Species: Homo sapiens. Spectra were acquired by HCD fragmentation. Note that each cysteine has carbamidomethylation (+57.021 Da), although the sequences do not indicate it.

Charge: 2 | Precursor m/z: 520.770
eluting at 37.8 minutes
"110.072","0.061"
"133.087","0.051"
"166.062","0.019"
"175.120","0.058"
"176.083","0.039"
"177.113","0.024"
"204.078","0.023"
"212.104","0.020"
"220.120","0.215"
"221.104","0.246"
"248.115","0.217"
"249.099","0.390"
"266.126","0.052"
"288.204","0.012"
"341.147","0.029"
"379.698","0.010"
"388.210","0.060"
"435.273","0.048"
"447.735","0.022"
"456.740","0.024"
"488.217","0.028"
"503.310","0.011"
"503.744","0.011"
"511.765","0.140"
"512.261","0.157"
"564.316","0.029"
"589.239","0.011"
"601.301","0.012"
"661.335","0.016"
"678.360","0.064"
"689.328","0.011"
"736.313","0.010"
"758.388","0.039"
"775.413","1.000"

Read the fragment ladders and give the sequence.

At charge 2+, a precursor m/z of 520.770 gives a neutral mass of 1039.525 Da.

y ladder as read from the C-terminus, with water plus a proton (19.018) as the base:
y1 175.120: +156.102 = R
y2 288.204: +113.084 = L/I
y3 435.273: +147.069 = F
y4 564.316: +129.043 = E
y5 678.360: +114.044 = N
y6 775.413: +97.053 = P
End of the y ladder to MH+: 265.12 = perhaps H + Q (order unknown)

Sequence with mass gaps: [gap 265.12]PNEFLR. L stands for leucine or isoleucine, which have the same mass.

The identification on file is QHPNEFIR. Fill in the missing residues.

265.12 Da is QH, whose residues add up to 265.117.
The peptide's calculated mass is 1039.520 Da.

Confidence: 0.99
Explained peaks:
m/z 775.413: y6
m/z 249.099: b2-NH3
m/z 248.115: b2-H2O
m/z 512.261: prec-NH3^2
m/z 511.765: prec-H2O^2
m/z 678.360: y5
m/z 110.072: H immonium
m/z 388.210: y6^2
m/z 175.120: y1
m/z 266.126: b2
m/z 435.273: y3
m/z 758.388: y6-NH3
m/z 564.316: y4
m/z 341.147: int PNE
m/z 488.217: int PNEF
m/z 456.740: y7^2
m/z 447.735: y7-H2O^2
m/z 212.104: int PN
m/z 661.335: y5-NH3
m/z 288.204: y2
m/z 601.301: int PNEFI
m/z 589.239: b5-NH3
m/z 379.698: y6-NH3^2
m/z 736.313: b6-NH3